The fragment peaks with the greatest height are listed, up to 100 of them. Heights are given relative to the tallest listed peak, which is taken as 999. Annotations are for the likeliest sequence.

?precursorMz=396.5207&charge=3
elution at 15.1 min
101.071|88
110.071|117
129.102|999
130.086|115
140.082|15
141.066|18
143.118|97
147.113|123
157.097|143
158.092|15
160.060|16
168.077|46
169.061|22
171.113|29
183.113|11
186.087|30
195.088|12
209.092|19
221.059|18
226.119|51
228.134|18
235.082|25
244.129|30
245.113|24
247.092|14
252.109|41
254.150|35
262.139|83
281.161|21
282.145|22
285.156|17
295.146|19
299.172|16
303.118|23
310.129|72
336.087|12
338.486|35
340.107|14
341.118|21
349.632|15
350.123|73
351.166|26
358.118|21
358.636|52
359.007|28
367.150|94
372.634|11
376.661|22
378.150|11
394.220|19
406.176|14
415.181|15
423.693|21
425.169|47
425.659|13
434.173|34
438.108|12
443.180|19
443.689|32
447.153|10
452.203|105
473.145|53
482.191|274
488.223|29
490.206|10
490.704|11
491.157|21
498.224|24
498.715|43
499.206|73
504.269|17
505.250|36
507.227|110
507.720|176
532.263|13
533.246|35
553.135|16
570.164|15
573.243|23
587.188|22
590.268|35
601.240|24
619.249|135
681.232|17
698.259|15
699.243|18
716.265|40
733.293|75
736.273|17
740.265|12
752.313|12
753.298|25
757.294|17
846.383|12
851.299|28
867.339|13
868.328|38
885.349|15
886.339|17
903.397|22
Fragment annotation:
immonium Q	101.071
immonium H	110.071
a2	129.102
y1-NH3	130.086
internal-GL-CO	143.118
y1	147.113
b2	157.097
internal-QG-CO	158.092
internal-GL	171.113
internal-QG	186.087
internal-HG	195.088
internal-GM(diox)	221.059
internal-VQ	228.134
y2-H2O	244.129
y2-NH3	245.113
internal-NH	252.109
y2	262.139
b3	285.156
internal-QGL	299.172
y5²⁺	310.129
internal-GM(diox)D	336.087
internal-HGM(diox)	358.118
y6-NH3²⁺	358.636
y6²⁺	367.150
y7-NH3²⁺	415.181
y7²⁺	423.693
y3	425.169
y8-NH3²⁺	443.689
y8²⁺	452.203
internal-HGM(diox)D	473.145
y4	482.191
y9-H2O²⁺	507.227
y9-NH3²⁺	507.720
y5-H2O	601.240
y5	619.249
y6-NH3	716.265
y6	733.293
y7	846.383
y8	903.397
Ranked matches: {"GVQGLNHGM(diox)DK": "strong, 90%"}
Monoisotopic mass: 1186.5401 Da
Cleavages seen: 9 of 10
Taxon: Homo sapiens
Precursor neutral mass: 1186.540 Da
Stretches of unproven order: G1-V2

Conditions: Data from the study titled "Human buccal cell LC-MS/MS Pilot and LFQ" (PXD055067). This one is from Homo sapiens. Experimental condition: material: buccal epithelial cells; clinical group: schizophrenia. Enzymatic digestion was performed using trypsin. Mass spectrometer Q Exactive HF-X, fragmentation HCD.